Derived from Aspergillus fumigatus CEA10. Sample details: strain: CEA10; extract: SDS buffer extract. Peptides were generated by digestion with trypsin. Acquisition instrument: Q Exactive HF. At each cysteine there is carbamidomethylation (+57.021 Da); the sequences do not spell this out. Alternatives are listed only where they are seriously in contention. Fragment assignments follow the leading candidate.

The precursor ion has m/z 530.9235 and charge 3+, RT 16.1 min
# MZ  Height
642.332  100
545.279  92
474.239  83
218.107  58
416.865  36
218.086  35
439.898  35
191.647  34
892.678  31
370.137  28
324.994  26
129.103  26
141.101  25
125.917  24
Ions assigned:
474.239 → y_5+
545.279 → y_6+
642.332 → y_7+
Putative peptide: KEVETMSGSPAGQGGR [low, 60%]; or none of these [low, 40%]
Precursor neutral mass: 1589.749 Da